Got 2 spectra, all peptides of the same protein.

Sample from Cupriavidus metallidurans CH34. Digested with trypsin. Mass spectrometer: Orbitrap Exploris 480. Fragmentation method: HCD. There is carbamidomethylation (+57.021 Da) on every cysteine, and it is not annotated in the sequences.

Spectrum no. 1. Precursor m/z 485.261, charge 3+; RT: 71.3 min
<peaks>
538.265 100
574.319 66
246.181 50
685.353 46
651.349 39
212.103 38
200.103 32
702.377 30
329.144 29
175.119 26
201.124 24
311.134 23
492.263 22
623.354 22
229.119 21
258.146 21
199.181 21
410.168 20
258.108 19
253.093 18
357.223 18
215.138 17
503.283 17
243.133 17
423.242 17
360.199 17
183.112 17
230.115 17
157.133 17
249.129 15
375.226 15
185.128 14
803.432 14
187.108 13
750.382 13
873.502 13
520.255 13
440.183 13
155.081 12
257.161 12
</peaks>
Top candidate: KFFDITQAQEVK
Certainty: confident, 99%
Next best: none close
Ions assigned:
* 200.103 = int(QA)
* 201.124 = int(DI-CO)
* 212.103 = int(TQ-H2O)
* 215.138 = int(IT)
* 229.119 = int(DI)
* 230.115 = int(TQ)
* 246.181 = y2+
* 258.108 = int(QE)
* 311.134 = int(AQE-H2O)
* 329.144 = int(AQE)
* 375.226 = y3+
* 410.168 = int(FFD)
* 423.242 = b3+
* 503.283 = y4+
* 520.255 = b4-H2O+
* 538.265 = b4+
* 574.319 = y5+
* 623.354 = a5+
* 651.349 = b5+
* 685.353 = y6-NH3+
* 702.377 = y6+
* 803.432 = y7+

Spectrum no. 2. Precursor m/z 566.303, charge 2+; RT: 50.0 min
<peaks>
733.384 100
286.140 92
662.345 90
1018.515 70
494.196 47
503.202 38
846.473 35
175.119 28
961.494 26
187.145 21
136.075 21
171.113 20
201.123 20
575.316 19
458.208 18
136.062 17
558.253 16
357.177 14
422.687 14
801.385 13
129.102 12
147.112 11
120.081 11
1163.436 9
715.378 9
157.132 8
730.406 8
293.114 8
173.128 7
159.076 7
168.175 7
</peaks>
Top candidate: IGDLASAEVTR
Certainty: confident, 99%
Next best: none close
Ions assigned:
* 159.076 = int(AS)
* 171.113 = b2+
* 173.128 = int(VT-CO)
* 175.119 = y1+
* 201.123 = int(VT)
* 286.140 = b3+
* 357.177 = int(GDLA)
* 575.316 = y5+
* 662.345 = y6+
* 715.378 = y7-H2O+
* 733.384 = y7+
* 846.473 = y8+
* 961.494 = y9+
* 1018.515 = y10+

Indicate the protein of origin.
Trigger factor (tig, Q1LM61).

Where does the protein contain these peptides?
KFFDITQAQEVK (74-85), IGDLASAEVTR (118-128).

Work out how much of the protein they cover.
23 of 449 residues covered (5%).